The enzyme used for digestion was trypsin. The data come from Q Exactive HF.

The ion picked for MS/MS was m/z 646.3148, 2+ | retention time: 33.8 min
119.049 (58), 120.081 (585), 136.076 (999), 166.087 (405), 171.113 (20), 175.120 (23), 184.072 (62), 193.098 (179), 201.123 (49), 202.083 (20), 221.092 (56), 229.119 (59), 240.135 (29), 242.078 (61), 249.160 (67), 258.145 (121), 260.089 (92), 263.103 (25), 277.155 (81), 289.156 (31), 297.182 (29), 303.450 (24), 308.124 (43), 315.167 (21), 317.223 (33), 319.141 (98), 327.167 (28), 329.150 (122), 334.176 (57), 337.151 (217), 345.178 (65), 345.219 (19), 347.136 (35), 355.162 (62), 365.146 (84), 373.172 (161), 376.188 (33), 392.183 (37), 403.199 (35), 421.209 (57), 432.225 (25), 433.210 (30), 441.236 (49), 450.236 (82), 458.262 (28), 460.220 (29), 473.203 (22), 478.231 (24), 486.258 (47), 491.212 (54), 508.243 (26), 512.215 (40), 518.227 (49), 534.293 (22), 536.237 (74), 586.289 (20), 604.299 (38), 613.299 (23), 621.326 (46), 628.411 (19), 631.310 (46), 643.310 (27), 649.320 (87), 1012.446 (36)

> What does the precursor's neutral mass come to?
It comes to 1290.615 Da, via (m/z − 1.00728) × 2.

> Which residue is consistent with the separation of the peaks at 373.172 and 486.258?
Gap 113.086: leucine or isoleucine (L/I), residue mass 113.084.

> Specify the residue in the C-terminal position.
F (phenylalanine).

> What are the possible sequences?
1. IDSGLYLGSGYF (confidence 0.99)

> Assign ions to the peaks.
  120.081 imm(F)
  136.076 imm(Y)
  166.087 y1
  171.113 internal GL
  184.072 internal GSG-H2O
  193.098 internal GY-CO
  201.123 a2
  202.083 internal GSG
  221.092 internal GY
  229.119 b2
  240.135 internal SGL-H2O
  242.078 internal DSG-H2O
  249.160 internal LY-CO
  258.145 internal SGL
  260.089 internal DSG
  277.155 internal LY
  308.124 internal SGY
  315.167 internal LGSG
  329.150 y2
  334.176 internal GLY
  345.178 a4
  355.162 b4-H2O
  365.146 internal GSGY
  373.172 b4
  421.209 internal SGLY
  458.262 a5
  473.203 y4
  486.258 b5
  512.215 y5-H2O
  621.326 a6
  631.310 b6-H2O
  643.310 y6
  649.320 b6

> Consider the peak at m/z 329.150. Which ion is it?
That peak, m/z 329.150, is y2: the last 2 residues (YF), charge 1+.

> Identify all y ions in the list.
y1, y2, y4 and y6.

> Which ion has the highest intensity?
Ion: imm(Y). m/z: 136.076. Corresponds to the immonium ion of tyrosine.